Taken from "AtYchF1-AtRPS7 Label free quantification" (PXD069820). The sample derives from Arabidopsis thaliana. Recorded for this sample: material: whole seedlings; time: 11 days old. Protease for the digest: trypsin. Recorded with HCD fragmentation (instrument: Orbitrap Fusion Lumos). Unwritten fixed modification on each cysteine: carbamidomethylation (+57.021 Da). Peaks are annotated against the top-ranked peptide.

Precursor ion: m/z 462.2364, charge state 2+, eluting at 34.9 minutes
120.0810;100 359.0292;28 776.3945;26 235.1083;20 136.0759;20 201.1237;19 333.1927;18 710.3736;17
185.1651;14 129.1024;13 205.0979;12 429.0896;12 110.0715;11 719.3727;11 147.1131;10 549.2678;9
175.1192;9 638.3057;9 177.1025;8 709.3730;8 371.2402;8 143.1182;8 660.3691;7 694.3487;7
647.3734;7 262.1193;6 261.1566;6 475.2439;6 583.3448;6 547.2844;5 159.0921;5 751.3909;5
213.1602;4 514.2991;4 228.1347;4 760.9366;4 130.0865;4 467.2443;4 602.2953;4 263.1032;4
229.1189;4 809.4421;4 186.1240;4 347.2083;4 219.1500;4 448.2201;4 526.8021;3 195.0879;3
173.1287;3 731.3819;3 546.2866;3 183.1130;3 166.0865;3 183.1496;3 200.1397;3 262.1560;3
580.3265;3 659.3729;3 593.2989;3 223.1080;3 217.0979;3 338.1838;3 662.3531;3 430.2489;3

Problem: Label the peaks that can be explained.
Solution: {"y1": 147.1131, "y2": 333.1927, "y3": 448.2201, "y4": 549.2678, "y5": 662.3531, "y6": 719.3727, "y7": 776.3945, "b2": 205.0979, "b3": 262.1193, "y1-H2O": 129.1024, "y1-NH3": 130.0865, "a2": 177.1025, "int(GGI)": 228.1347, "immonium F": 120.0810, "immonium W": 159.0921}

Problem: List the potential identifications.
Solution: FGGITDWK
P(correct): 0.99

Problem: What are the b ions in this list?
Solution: b2 and b3.

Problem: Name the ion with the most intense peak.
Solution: m/z 120.0810 corresponds to immonium F, i.e. the immonium ion of phenylalanine.

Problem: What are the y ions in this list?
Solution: y1, y2, y3, y4, y5, y6 and y7.

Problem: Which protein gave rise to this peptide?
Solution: Protein WEAK CHLOROPLAST MOVEMENT UNDER BLUE LIGHT 1 (WEB1, O48724), residues 181 to 188; the same sequence is also encoded elsewhere (other genes: 16).